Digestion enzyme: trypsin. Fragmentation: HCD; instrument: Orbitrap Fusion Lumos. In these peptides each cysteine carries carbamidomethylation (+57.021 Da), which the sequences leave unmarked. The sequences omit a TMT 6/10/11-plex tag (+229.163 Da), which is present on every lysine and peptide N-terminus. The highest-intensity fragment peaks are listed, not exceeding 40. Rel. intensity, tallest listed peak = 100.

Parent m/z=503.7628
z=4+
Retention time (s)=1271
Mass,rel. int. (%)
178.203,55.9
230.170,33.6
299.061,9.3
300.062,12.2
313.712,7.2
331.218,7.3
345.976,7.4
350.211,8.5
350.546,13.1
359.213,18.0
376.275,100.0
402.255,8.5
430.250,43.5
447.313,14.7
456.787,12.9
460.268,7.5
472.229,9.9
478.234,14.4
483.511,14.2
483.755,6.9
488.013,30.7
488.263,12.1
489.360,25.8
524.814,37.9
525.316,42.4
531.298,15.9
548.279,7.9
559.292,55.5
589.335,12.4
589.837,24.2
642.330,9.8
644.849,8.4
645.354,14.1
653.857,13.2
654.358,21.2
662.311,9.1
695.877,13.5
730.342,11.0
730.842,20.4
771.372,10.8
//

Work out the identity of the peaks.
230.17 [whole tag], 313.71 [y3++], 331.22 [a1], 350.21 [y6+++], 359.21 [b1], 376.28 [y1], 402.26 [a2], 430.25 [b2], 489.36 [y2], 524.81 [y6++], 525.32 [y6++ isotope], 531.30 [a3], 559.29 [b3], 589.34 [y7++], 642.33 [b4-CH4SO], 644.85 [y8-H2O++], 653.86 [y8++], 654.36 [y8++ isotope], 771.37 [b5-CH4SO]

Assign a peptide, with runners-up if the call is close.
EAEM[+15.9949]EEHREHIK [99%]

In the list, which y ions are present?
y1, y2, y3, y6, y7 and y8.

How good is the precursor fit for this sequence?
From the calculated m/z, 503.7622, an error of +1.1 ppm follows.